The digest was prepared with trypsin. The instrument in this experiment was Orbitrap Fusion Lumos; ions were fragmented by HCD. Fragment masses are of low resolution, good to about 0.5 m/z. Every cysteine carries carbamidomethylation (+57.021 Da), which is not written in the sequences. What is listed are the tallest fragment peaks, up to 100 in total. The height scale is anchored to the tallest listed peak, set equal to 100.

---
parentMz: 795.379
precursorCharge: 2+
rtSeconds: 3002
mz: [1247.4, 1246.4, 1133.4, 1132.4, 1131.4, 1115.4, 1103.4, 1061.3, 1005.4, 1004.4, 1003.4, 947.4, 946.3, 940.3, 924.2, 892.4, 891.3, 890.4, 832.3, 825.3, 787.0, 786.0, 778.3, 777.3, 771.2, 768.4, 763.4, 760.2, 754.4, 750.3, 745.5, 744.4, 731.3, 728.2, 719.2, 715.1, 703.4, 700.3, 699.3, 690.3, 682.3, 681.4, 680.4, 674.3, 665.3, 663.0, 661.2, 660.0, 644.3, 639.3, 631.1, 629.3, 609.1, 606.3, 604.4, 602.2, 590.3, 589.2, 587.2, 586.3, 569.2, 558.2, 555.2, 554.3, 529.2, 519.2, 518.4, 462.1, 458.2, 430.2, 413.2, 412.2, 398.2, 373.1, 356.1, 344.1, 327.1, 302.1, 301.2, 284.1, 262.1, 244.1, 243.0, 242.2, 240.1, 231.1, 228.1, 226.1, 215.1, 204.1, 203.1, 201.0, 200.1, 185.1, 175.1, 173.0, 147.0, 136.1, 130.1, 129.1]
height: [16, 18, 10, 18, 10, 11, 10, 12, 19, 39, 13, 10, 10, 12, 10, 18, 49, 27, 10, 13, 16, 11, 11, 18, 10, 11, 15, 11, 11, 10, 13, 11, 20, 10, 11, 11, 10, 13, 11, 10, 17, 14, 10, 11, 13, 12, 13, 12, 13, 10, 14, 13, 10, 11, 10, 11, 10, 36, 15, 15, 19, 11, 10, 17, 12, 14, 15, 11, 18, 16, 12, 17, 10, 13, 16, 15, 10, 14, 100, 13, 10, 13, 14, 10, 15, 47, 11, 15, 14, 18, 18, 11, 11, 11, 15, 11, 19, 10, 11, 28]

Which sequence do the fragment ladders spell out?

Precursor neutral mass is 1588.743 Da (m/z 795.379, charge state 2+).

y series read C-terminus first; origin at water plus a proton (19.018):
y1 147.0: +128.0 = K/Q
y2 204.1: +57.1 = G
y3 301.2: +97.1 = P
y4 430.2: +129.0 = E
y5 529.2: +99.0 = V
y6 644.3: +115.1 = D
y7 731.3: +87.0 = S
y8 891.3: +160.0 = C(+57.02)
y9 1004.4: +113.1 = L/I
y10 1132.4: +128.0 = K/Q
MH+ exceeds the last y ion by 457.4, corresponding to a gap, left open

b ions, from the N-terminus, starting at a proton (1.007):
b2 231.1: +230.1 = perhaps D + D, or E + T, or M + V (order unknown)
b3 344.1: +113.0 = L/I
b4 458.2: +114.1 = N
b5 586.3: +128.1 = K/Q
b6 699.3: +113.0 = L/I
b8 946.3: +247.0 = perhaps C(+57.02) + S (order unknown)
b9 1061.3: +115.0 = D

Putting the steps together: [230.1]LN(K/Q)LCSDVEPG(K/Q). This is not a full sequence. Leu and Ile weigh the same, so both are written L.

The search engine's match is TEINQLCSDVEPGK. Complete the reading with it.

230.1 = TE (calculated 230.090)
The peptide's calculated mass is 1588.740 Da.

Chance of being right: 99%
Fragment matches: 129.1 y1-H2O, 147.0 y1, 203.1 a2, 204.1 y2, 231.1 b2, 284.1 y3-NH3, 301.2 y3, 344.1 b3, 412.2 y4-H2O, 430.2 y4, 458.2 b4, 529.2 y5, 558.2 a5, 569.2 b5-NH3, 586.3 b5, 644.3 y6, 680.4 y12²⁺, 682.3 b6-NH3, 699.3 b6, 731.3 y7, 891.3 y8, 892.4 y8 isotope, 946.3 b8, 1004.4 y9, 1005.4 y9 isotope, 1061.3 b9, 1115.4 y10-NH3, 1132.4 y10, 1133.4 y10 isotope